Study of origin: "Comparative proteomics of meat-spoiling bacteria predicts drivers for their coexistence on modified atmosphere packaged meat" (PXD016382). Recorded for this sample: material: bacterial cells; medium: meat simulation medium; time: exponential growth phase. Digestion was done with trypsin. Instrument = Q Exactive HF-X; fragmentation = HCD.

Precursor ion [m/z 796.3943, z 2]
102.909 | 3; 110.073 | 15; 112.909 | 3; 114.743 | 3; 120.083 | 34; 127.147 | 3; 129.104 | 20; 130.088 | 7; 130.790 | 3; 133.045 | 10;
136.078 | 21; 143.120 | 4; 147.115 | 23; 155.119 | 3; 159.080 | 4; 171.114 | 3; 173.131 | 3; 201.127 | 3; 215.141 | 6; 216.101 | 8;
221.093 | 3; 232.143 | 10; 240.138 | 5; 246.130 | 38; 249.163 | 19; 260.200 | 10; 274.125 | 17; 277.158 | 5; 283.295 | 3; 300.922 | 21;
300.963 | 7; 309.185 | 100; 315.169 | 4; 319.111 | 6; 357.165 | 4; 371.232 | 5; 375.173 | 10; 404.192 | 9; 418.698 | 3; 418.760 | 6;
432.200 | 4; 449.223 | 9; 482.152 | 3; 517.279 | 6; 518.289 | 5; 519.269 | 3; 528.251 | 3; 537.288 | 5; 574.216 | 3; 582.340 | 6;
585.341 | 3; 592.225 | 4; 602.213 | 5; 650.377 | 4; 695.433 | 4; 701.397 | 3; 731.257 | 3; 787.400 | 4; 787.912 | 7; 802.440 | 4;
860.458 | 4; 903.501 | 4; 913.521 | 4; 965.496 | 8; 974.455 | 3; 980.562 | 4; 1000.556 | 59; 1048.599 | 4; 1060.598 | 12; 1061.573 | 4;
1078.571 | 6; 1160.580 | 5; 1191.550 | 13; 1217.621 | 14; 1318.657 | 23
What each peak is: 232.143 -> y2 +GR | 404.192 -> y4 +GD | 517.279 -> y5 +L | 701.397 -> y7 +AL | 802.440 -> y8 +T | 903.501 -> y9 +T | 1000.556 -> y10 +P | 1160.580 -> y11 +C[Carbamidomethyl] | 1217.621 -> y12 +G | 1318.657 -> y13 +T | 274.125 -> b2 +C[Carbamidomethyl]I | 375.173 -> b3 +T | 432.200 -> b4 +G | 592.225 -> b5 +C[Carbamidomethyl] | 357.165 -> b3-H2O | 574.216 -> b5-H2O | 133.045 -> a1 | 246.130 -> a2 | 319.111 -> int TGC[Carbamidomethyl]
Putative peptide: C[Carbamidomethyl]ITGC[Carbamidomethyl]PTTALLGDGR, 99%
Formula: C64H110N20O23S2
Theoretical neutral mass: 1590.7494 Da
Precursor error: +15.5 ppm
From protein: tRNA epoxyqueuosine(34) reductase QueG (queG, A0AAW9KA88)
Position in protein: 197-211
Organism: Carnobacterium maltaromaticum
Precursor neutral mass: 1590.774 Da
Order taken from the database: C1-I2, A9-L10, G12-D13, G14-R15